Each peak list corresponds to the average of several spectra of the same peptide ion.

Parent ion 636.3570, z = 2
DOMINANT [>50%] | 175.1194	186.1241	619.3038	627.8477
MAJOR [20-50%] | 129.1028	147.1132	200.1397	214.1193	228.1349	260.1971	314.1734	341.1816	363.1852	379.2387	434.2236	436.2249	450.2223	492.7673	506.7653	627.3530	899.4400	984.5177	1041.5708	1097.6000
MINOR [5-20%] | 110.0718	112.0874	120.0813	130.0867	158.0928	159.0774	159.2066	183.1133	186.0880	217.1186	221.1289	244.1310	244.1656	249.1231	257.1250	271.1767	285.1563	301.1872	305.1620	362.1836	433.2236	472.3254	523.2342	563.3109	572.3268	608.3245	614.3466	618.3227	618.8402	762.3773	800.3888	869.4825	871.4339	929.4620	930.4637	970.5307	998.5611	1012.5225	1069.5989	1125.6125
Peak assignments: 175.1194 y1 | 472.3254 y4 | 301.1872 y5++ | 379.2387 y6++ | 214.1193 b2 | 285.1563 b3 | 800.3888 b7 | 871.4339 b8 | 436.2249 b8++ | 984.5177 b9 | 492.7673 b9++ | 1097.6000 b10 | 158.0928 y1-NH3 | 271.1767 y2-NH3 | 869.4825 y7-NH3 | 970.5307 y8-NH3 | 1041.5708 y9-NH3 | 186.1241 a2 | 1069.5989 a10 | 627.3530 parent-H2O++ | 627.8477 parent-NH3++ | 314.1734 int(EAL) | 112.0874 imm(R-NH3)
Rank 1: NVATEREALLR
Confidence in the match: near certain, 99%
Could also be: none close
Theoretical neutral mass: 1270.6993 Da
Explained intensity: 46%
Bonds covered: 8 of 10
Protein match: Lipoyl synthase (lipA, P60716)
Residues: 26-36
Taxon: Escherichia coli

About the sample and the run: Sample source (organism): Escherichia coli. Method used for fragmentation: HCD.